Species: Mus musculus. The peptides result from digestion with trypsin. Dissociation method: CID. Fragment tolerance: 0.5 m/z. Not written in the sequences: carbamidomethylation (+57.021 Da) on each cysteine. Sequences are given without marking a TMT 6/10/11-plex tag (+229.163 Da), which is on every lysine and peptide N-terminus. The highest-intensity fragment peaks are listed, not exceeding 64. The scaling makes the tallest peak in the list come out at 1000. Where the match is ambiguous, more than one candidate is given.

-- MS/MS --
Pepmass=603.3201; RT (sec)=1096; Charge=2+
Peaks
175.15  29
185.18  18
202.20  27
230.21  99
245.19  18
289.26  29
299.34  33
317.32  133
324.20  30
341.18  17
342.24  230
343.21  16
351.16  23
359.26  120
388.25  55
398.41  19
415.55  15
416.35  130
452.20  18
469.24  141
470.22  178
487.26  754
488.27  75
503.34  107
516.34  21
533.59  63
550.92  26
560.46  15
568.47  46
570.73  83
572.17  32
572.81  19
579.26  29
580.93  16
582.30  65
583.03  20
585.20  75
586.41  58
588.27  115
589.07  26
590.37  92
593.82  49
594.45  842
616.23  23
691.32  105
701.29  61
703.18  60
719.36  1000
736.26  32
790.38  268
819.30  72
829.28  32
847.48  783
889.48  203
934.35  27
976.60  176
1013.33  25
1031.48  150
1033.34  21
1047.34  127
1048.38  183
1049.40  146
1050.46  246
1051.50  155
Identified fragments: y1 +R = 175.15; y3 +PS = 359.26; y4 +Q = 487.26; y5 +E = 616.23; y7 +SS = 790.38; y8 +V = 889.48; b1 +S = 317.32; b2 +V = 416.35; b3 +S = 503.34; b4 +S = 590.37; b5 +E = 719.36; b6 +Q = 847.48; b8 +PS = 1031.48; y2-NH3 = 245.19; y3-H2O = 341.18; y3-NH3 = 342.24; y4-H2O = 469.24; y4-NH3 = 470.22; a1 = 289.26; a2 = 388.25; prec-H2O^2 = 594.45; y4 13C = 488.27
Top hit: SVSSEQPSR 99%
Chemical formula: C46[13C]4H85N14[15N]O19
Theoretical neutral mass: 1204.6251 Da
Precursor mass error: +0.5 ppm
Intensity explained: 68%
Cleavages seen: 7 of 8
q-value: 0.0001
Source protein: SH2 domain-containing adapter protein D (Shd, O88834)
Observed mass: 1204.626 Da